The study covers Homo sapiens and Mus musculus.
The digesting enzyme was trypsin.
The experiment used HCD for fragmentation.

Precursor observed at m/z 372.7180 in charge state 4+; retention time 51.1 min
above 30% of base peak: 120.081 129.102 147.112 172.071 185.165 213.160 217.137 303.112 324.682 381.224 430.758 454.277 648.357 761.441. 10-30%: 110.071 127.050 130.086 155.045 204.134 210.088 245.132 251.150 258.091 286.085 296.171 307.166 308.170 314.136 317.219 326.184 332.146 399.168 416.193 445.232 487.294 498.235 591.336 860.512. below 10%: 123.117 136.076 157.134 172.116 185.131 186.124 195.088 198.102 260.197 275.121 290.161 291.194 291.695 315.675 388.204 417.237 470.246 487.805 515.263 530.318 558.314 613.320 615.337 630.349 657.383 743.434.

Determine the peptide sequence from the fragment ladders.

Given a precursor m/z of 372.7180 and a charge of 4+, the neutral mass equals 1486.843 Da.

y ions, from the C-terminus, starting at water plus a proton (19.018):
y1 147.112: +128.094 = K
y2 204.134: +57.022 = G
y3 317.219: +113.085 = L/I
y4 454.277: +137.058 = H
y5 591.336: +137.059 = H
y6 648.357: +57.021 = G
y7 761.441: +113.084 = L/I
y8 860.512: +99.071 = V
Gap between the last y ion and the whole peptide (MH+): 627.34 = residues not identified by this step

b series from the N-terminal end, starting value H+ (1.007):
b2 172.071: +171.064 = a gap (could be G + N, in either order)
b3 303.112: +131.041 = M
b4 416.193: +113.081 = L/I
b5 515.263: +99.070 = V

The complement of y 860.512 lies 113.08 from b 515.263: L/I

That gives <gap 171.064>MLVLVLGHHLGK; these steps do not settle the rest. L stands for leucine or isoleucine, which have the same mass.

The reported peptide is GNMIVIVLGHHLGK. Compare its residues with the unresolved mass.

Gap 171.064 -> GN (171.064)
Total: 1486.844 Da calculated, 1486.843 Da from the precursor.

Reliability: almost certain, 99%
Fragment assignments: immonium H = 110.071, y1-H2O = 129.102, y1-NH3 = 130.086, y1 = 147.112, b2-NH3 = 155.045, b2 = 172.071, IV-CO internal = 185.165, y2-H2O = 186.124, GH internal = 195.088, y2 = 204.134, IV internal = 213.160, MI-CO internal = 217.137, MI internal = 245.132, HL internal = 251.150, b3-NH3 = 286.085, y5^2 = 296.171, b3 = 303.112, LGH internal = 308.170, y3 = 317.219, y6^2 = 324.682, GHH internal = 332.146, y7^2 = 381.224, a4 = 388.204, b4-NH3 = 399.168, b4 = 416.193, y8^2 = 430.758, LGHH internal = 445.232, y4 = 454.277, b5-NH3 = 498.235, b5 = 515.263, y5 = 591.336, y6 = 648.357, y7 = 761.441, y8 = 860.512